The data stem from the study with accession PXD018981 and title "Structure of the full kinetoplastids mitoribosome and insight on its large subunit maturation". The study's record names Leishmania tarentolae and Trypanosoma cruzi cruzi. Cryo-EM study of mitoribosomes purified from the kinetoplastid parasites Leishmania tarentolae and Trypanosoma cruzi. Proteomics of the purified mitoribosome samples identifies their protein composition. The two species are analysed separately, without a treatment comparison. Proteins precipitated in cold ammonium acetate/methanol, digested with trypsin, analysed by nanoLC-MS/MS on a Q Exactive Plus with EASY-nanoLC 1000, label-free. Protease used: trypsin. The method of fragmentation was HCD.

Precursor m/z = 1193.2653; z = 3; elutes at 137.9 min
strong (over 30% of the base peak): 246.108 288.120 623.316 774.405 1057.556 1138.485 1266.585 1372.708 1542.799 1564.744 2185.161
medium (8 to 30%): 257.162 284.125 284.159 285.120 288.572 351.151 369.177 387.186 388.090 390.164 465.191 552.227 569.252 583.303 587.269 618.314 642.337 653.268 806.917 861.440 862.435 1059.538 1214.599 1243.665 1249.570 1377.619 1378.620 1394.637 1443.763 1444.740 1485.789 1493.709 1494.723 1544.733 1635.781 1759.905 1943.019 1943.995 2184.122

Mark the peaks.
{"246.108": "y3-H2O", "257.162": "QK internal", "284.125": "PAD internal", "284.159": "VSP internal", "288.120": "SEA internal", "351.151": "y4", "387.186": "SVEA internal", "390.164": "TSNS internal", "465.191": "y5", "552.227": "y6", "587.269": "PADTTT internal", "618.314": "b5", "653.268": "y7", "774.405": "b7", "806.917": "b16-NH3^2", "861.440": "b8", "1057.556": "b10", "1138.485": "y12", "1243.665": "b12", "1249.570": "y13-NH3", "1266.585": "y13", "1372.708": "b13", "1377.619": "y14-NH3", "1378.620": "y14-NH3 13C", "1394.637": "y14", "1493.709": "y15", "1494.723": "y15 13C", "1542.799": "b15", "1564.744": "y16", "1635.781": "y17", "1943.019": "b19", "2184.122": "b22"}

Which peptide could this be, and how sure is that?
RWGFAGVSPVSVEAVSEAIAAVQKPADTTTSNSTGS (confident, 99%)

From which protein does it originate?
Rhodanese domain-containing protein (LtaPh_0400500, A0A640K8H9, Leishmania tarentolae), residues 209 to 244.

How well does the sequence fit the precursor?
Computed m/z 1193.2638, giving +1.2 ppm error.

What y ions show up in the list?
y4, y5, y6, y7, y12, y13, y14, y15, y16 and y17.

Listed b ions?
b5, b7, b8, b10, b12, b13, b15, b19 and b22.